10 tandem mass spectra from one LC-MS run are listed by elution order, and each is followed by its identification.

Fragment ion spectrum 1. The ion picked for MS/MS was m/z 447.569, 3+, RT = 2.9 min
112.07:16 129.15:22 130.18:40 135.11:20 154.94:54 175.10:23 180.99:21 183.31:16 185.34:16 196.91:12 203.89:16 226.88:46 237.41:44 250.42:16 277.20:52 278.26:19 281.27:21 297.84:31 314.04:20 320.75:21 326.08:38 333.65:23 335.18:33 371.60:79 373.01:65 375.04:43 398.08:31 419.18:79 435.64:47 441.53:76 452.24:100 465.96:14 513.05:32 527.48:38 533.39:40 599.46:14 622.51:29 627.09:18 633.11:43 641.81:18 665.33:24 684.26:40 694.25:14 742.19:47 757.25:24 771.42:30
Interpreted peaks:
y3(2+) 183.31
y4 452.24
y5 599.46
b4(2+) 250.42
b5(2+) 314.04
b6(2+) 371.60
y1-H2O or b2(2+) 129.15
precursor-H2O(3+) 441.53
Best hit: KQLEKDFSSMK, 95%
Mods: none
Calculated monoisotopic mass: 1339.6806 Da

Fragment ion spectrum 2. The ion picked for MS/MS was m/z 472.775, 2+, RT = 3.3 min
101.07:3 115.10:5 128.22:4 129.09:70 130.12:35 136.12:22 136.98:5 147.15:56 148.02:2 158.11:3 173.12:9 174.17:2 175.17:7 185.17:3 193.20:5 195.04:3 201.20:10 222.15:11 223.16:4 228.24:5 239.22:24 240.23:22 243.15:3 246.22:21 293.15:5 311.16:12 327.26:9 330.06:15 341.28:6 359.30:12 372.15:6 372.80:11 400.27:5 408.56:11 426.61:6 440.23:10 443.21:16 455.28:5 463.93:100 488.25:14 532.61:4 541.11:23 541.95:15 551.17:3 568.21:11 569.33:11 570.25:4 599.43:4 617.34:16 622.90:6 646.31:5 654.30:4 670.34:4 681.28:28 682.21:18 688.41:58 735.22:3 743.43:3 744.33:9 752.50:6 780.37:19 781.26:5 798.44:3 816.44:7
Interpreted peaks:
y1 147.15
y2 246.22
y3 359.30
y4 488.25
y5 617.34
y6 688.41
y7 816.44
b7 798.44
y1-H2O 129.09
y2-H2O 228.24
y3-H2O 341.28
y5-H2O 599.43
y6-H2O 670.34
b2-H2O 239.22
b3-NH3 311.16
b4-NH3 440.23
b5-H2O 568.21
b5-NH3 569.33
b6-H2O 681.28
b7-H2O 780.37
a1 101.07
precursor-H2O(2+) 463.93
b5-NH3 isotope 570.25
b7-H2O isotope 781.26
Best hit: QKAEELVK, 99%
Mods: none
Calculated monoisotopic mass: 943.5338 Da

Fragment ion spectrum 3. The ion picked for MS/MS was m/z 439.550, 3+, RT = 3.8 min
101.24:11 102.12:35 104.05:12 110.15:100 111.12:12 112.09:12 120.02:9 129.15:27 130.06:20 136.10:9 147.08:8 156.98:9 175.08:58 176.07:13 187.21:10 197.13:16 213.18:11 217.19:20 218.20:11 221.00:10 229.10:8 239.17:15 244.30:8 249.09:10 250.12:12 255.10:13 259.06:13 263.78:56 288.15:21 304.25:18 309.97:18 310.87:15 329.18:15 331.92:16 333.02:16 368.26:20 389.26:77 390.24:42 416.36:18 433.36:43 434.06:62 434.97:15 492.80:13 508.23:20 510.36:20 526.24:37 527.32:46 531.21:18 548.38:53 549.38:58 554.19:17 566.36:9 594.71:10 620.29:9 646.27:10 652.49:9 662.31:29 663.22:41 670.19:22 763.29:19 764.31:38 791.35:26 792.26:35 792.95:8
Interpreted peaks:
y1 175.08
y2 288.15
y3 389.26
y4 526.24
y4(2+) 263.78
b2 304.25
b3 433.36
b3(2+) 217.19
b4 548.38
b5 662.31
b5(2+) 331.92
b6 791.35
b4-NH3 531.21
a1 129.15
imm(H) 110.15
imm(F) 120.02
Best hit: RFEDNEHTLR, 99%
Mods: none
Calculated monoisotopic mass: 1315.6269 Da

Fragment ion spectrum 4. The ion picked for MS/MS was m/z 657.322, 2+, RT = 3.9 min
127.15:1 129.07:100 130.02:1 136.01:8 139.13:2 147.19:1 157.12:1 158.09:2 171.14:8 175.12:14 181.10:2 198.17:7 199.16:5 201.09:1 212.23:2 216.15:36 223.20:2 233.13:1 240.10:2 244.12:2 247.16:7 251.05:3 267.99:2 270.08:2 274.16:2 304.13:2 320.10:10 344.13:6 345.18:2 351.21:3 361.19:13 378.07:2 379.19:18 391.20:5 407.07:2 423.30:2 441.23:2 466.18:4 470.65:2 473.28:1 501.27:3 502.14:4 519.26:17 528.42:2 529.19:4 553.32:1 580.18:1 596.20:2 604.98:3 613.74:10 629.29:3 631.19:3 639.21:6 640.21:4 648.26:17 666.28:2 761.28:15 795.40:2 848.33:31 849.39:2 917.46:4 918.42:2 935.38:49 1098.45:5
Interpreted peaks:
y1 175.12
y2 304.13
y3 391.20
y4 519.26
y6 761.28
y7 848.33
y8 935.38
y9 1098.45
y10(2+) 613.74
b2 216.15
b3 379.19
b4 466.18
b6 666.28
b7 795.40
y4-H2O 501.27
y4-NH3 502.14
y5-NH3 631.19
y8-H2O 917.46
b2-H2O 198.17
b3-H2O 361.19
a3 351.21
imm(Y) 136.01
y7 isotope 849.39
Best hit: SKYSSLEQSER, 99%
Mods: none
Calculated monoisotopic mass: 1312.6259 Da

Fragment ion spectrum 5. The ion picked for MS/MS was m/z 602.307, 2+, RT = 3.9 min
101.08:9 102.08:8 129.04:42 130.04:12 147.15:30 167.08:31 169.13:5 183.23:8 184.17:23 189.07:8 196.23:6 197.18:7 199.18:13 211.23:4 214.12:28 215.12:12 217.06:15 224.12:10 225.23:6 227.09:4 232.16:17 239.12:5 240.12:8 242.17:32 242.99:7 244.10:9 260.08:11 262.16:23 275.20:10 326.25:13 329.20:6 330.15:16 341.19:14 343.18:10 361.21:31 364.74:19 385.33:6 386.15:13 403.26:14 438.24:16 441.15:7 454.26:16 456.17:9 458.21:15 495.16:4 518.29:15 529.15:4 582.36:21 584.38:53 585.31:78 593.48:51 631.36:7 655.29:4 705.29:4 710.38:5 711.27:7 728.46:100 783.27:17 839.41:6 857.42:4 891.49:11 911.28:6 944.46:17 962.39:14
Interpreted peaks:
y1 147.15
y2 275.20
y3 403.26
y4 518.29
y5 631.36
y6 728.46
y6(2+) 364.74
y7 857.42
y8 944.46
b2 260.08
y1-H2O 129.04
y3-H2O 385.33
y3-NH3 386.15
y6-H2O 710.38
y6-NH3 711.27
y7-H2O 839.41
b2-H2O 242.17
b3-H2O 329.20
b3-NH3 330.15
b4-H2O 458.21
b7-H2O 783.27
b8-H2O 911.28
a1 101.08
a2 232.16
precursor-H2O(2+) 593.48
Best hit: QMSEPLDQKK, 99%
Mods: none
Calculated monoisotopic mass: 1202.5965 Da

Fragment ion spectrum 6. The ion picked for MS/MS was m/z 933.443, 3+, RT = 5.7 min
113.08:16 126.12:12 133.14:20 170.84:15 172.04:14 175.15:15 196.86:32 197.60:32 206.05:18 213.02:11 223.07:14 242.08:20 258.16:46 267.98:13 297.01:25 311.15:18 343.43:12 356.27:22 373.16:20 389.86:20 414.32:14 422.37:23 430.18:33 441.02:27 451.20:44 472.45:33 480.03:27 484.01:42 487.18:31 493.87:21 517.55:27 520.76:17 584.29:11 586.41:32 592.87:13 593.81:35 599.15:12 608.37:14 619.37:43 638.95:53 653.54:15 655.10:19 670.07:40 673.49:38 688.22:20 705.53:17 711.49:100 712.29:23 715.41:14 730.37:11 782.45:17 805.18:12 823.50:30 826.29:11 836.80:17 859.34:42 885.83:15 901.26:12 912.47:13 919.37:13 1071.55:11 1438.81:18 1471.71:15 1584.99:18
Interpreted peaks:
y1 175.15
y3 343.43
y4 414.32
y7 711.49
y7(2+) 356.27
y8 782.45
y10 1071.55
b10 901.26
b10(2+) 451.20
b11(2+) 487.18
b15 1471.71
y7 isotope 712.29
Best hit: KRGEAASGSGAELQEQAGC[Carbamidomethyl]EAPEAAAPR, 90%
Mods: carbamidomethylation on C19
Calculated monoisotopic mass: 2797.3049 Da

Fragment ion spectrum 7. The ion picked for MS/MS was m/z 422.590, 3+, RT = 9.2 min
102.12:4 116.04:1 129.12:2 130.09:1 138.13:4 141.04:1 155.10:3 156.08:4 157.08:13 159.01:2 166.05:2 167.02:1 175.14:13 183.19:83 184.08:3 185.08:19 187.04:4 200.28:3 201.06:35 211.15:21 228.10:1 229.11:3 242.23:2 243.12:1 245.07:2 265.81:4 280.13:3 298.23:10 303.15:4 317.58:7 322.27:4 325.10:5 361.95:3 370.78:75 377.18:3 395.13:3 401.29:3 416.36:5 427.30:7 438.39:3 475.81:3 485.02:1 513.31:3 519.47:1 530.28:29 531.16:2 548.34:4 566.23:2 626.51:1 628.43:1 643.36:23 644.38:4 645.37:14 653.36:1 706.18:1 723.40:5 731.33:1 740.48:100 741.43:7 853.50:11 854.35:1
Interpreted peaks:
y1 175.14
y2 303.15
y3 416.36
y4 530.28
y4(2+) 265.81
y5 643.36
y5(2+) 322.27
y6 740.48
y6(2+) 370.78
y7 853.50
y7(2+) 427.30
y8(2+) 475.81
b2 229.11
y1-H2O 157.08
y4-NH3 513.31
y6-NH3 723.40
b2-H2O 211.15
b3-H2O 298.23
b4-H2O 395.13
a2 201.06
y4 isotope 531.16
y5 isotope 644.38
y6 isotope 741.43
y7 isotope 854.35
Best hit: EVSPLPLNLKR, 99%
Mods: none
Calculated monoisotopic mass: 1264.7503 Da

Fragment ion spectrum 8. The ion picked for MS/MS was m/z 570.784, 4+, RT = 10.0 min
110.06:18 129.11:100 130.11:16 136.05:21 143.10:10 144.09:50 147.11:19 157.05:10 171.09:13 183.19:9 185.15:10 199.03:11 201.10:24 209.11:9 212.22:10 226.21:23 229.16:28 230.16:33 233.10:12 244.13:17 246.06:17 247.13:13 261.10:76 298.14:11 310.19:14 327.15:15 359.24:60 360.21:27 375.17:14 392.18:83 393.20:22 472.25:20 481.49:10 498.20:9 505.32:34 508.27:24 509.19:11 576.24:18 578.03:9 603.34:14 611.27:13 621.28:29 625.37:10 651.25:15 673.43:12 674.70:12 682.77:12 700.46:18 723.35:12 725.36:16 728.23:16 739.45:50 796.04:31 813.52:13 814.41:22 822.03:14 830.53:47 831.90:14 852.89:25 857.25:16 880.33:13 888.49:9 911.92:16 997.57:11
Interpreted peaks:
y1 147.11
y2 261.10
y3 392.18
y4 505.32
y5 576.24
y12(2+) 700.46
y14(2+) 830.53
y15(2+) 911.92
b2 229.16
b5 621.28
b12(2+) 739.45
b13(2+) 796.04
b14(2+) 852.89
b15(2+) 888.49
y1-H2O 129.11
y2-NH3 244.13
b5-H2O 603.34
a2 201.10
y11(2+) or y16(3+) 651.25
imm(H) 110.06
imm(Y) 136.05
y3 isotope 393.20
Best hit: LDTKYPYVC[Carbamidomethyl]HAELNAIMNK, 99%
Mods: carbamidomethylation on C9
Calculated monoisotopic mass: 2279.1079 Da

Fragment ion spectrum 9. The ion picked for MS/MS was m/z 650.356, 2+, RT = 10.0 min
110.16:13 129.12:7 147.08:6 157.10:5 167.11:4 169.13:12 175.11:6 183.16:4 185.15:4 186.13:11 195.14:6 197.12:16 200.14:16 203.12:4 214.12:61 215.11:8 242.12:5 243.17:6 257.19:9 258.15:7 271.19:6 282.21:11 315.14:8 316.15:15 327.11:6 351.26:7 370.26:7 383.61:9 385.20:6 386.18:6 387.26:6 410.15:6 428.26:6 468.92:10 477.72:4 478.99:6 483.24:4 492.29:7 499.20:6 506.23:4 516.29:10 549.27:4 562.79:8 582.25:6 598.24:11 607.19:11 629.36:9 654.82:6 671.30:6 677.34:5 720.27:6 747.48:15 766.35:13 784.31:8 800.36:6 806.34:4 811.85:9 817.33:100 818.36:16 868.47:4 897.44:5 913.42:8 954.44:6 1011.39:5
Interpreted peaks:
y1 147.08
y4 516.29
y5 629.36
y5(2+) 315.14
y7 913.42
y9(2+) 549.27
b2 203.12
b3 316.15
b4 387.26
b6 671.30
b7 784.31
b8 897.44
y1-H2O 129.12
y2-H2O 257.19
y3-H2O 385.20
y3-NH3 386.18
y4-NH3 499.20
b2-H2O 185.15
a2 175.11
a5 506.23
y6(2+) or b7-H2O(2+) 383.61
y6 or b7-H2O 766.35
imm(H) 110.16
Best hit: SDLAFHLLQQK, 99%
Mods: none
Calculated monoisotopic mass: 1298.6983 Da

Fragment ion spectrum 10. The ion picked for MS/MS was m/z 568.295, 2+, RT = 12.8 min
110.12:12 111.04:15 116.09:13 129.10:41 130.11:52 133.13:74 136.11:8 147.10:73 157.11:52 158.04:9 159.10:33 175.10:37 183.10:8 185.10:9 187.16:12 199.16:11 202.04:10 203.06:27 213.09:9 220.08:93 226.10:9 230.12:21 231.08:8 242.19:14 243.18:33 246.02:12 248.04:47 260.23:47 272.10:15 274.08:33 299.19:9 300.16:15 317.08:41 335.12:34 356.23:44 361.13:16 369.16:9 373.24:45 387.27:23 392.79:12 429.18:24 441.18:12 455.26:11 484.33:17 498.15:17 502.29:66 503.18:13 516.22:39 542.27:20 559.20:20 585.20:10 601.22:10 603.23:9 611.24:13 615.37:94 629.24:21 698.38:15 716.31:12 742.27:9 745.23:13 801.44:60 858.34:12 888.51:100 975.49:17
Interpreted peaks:
y1 147.10
y2 260.23
y3 373.24
y4 502.29
y5 615.37
y6 801.44
y7 888.51
y8 975.49
b2 248.04
b3 335.12
y1-H2O 129.10
y2-H2O 242.19
y4-H2O 484.33
b2-H2O 230.12
b3-H2O 317.08
b6-H2O 745.23
b7-H2O 858.34
a1 133.13
a2 220.08
precursor-H2O(2+) 559.20
imm(W) 159.10
Best hit: C[Carbamidomethyl]SSWIELIK, 99%
Mods: carbamidomethylation on C1
Calculated monoisotopic mass: 1134.5743 Da

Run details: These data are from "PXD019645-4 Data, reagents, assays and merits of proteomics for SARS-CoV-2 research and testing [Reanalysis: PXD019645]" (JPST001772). Spectral libraries for DIA and PRM assays of viral proteins were also generated. Enzyme used for proteolysis: trypsin. The peptides were measured on Orbitrap Fusion Lumos. The fragment scans are low resolution (about ±0.5 m/z).